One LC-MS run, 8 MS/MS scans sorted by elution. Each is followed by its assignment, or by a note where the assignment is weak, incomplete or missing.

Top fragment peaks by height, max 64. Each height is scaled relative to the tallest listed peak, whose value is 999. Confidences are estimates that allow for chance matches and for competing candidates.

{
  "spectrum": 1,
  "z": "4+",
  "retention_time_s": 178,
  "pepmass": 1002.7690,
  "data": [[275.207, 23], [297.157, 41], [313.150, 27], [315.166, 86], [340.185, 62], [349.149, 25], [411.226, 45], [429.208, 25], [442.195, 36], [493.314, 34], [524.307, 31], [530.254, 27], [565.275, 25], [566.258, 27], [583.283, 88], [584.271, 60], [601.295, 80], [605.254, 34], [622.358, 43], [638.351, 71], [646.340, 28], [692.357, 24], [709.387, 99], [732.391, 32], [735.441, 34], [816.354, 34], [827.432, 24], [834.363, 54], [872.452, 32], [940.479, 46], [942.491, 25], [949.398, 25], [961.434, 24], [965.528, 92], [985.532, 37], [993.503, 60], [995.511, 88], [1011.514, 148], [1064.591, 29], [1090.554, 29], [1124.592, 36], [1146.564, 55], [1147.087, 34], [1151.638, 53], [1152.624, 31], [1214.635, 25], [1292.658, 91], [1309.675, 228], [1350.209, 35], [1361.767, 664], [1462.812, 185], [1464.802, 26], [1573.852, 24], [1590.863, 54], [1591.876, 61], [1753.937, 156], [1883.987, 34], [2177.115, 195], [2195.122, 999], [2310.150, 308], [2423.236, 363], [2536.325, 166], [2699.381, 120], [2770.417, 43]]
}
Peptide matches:
  NSINTAPLEALNAYLLDPNTEYQTPLKSAEIEAFKK picked at isotope +1 | strong
Peaks accounted for:
| m/z | ion |
|---|---|
| 275.207 | y2+ |
| 297.157 | b3-H2O+ |
| 313.150 | internal PNT |
| 315.166 | b3+ |
| 340.185 | internal PLE |
| 349.149 | internal NAY |
| 411.226 | internal APLE |
| 429.208 | b4+ |
| 442.195 | internal PNTE |
| 493.314 | y4+ |
| 524.307 | internal PLEAL |
| 530.254 | b5+ |
| 583.283 | b6-H2O+ |
| 584.271 | b6-NH3+ |
| 601.295 | b6+ |
| 605.254 | internal PNTEY |
| 622.358 | y5+ |
| 638.351 | internal PLEALN |
| 735.441 | y6+ |
| 940.479 | b9+ |
| 993.503 | b10-H2O+ |
| 1011.514 | b10+ |
| 1124.592 | b11+ |
| 1146.564 | y20-NH3++ |
| 1292.658 | b13-NH3+ |
| 1309.675 | b13+ |
| 2177.115 | y19-NH3+ |

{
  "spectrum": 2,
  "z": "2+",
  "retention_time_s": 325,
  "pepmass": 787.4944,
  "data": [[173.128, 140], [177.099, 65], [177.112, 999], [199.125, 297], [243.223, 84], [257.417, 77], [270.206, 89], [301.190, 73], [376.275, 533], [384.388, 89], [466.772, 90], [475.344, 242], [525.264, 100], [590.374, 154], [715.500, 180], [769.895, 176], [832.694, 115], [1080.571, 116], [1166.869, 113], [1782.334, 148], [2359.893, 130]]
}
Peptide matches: unassigned

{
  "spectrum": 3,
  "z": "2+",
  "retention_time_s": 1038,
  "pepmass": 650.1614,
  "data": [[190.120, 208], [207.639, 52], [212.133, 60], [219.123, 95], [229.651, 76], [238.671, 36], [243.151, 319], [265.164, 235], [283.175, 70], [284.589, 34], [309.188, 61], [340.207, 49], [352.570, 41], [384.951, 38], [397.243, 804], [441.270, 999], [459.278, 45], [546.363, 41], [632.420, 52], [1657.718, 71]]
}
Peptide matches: no peptide assigned

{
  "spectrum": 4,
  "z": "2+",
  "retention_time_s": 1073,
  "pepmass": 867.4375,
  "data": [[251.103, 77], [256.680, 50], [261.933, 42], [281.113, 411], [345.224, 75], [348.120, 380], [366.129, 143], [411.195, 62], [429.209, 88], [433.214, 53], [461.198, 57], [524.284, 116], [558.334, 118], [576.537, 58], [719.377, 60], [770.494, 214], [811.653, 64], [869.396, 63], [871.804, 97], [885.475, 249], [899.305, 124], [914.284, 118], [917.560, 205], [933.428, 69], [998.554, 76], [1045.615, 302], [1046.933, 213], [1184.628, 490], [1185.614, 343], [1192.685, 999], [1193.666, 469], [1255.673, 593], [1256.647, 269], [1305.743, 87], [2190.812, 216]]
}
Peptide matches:
  DYSIAGEILEYYGIK | strong
Peaks accounted for:
| m/z | ion |
|---|---|
| 251.103 | a2+ |
| 348.120 | b3-H2O+ |
| 366.129 | b3+ |
| 461.198 | b4-H2O+ |
| 719.377 | y13-H2O++ |
| 885.475 | y7+ |
| 998.554 | y8+ |
| 1184.628 | y10+ |
| 1255.673 | y11+ |
Apparently also in the isolation window: VNNTIFQFLVNVGIR, 2+, precursor 867.49. Ions: y3+ 345.224, b4+ 429.209, y7+ 770.494, y8+ 917.560, y9+ 1045.615, y10+ 1192.685

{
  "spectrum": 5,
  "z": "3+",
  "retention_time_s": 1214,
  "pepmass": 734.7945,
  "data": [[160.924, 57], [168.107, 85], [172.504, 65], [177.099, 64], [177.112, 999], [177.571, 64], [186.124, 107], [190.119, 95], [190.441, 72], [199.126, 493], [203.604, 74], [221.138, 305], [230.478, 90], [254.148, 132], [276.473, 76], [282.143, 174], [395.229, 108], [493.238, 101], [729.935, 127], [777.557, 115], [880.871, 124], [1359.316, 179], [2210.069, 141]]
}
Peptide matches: unassigned

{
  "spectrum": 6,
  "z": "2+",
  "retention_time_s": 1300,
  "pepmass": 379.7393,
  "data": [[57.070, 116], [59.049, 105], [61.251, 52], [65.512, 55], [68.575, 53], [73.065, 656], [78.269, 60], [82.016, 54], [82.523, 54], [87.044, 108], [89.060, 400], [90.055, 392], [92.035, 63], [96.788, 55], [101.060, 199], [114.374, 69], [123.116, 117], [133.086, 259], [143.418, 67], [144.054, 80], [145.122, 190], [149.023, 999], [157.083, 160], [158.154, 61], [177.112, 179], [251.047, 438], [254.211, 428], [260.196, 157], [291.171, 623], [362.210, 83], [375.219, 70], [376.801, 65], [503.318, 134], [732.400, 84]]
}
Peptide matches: none found

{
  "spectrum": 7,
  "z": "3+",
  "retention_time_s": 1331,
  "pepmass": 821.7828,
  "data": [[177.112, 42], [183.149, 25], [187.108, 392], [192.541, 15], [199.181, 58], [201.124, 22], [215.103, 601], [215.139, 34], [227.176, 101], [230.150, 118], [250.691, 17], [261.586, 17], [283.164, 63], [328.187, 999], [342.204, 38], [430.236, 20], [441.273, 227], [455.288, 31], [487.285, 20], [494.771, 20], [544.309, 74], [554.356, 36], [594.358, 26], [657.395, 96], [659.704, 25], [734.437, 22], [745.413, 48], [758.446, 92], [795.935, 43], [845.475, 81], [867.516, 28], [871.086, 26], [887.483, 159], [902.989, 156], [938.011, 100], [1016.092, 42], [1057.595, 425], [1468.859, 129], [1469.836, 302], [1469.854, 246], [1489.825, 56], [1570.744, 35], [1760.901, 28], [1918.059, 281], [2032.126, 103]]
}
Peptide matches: none found

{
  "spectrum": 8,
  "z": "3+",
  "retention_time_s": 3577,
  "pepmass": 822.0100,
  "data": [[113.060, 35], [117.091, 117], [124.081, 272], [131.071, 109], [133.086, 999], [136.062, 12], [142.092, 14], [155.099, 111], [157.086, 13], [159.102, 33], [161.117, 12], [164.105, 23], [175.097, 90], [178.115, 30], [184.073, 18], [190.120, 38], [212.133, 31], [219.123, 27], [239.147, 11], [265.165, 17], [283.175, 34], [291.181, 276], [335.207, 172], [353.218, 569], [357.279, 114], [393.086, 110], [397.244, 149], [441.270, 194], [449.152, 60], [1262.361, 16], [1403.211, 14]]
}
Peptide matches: no reliable match

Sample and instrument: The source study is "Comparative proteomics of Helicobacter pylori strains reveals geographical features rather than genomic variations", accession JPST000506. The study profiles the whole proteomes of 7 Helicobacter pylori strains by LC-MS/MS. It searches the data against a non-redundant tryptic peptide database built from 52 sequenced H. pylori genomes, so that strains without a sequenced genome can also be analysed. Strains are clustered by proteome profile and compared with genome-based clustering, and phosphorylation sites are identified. Enzyme used for proteolysis: trypsin.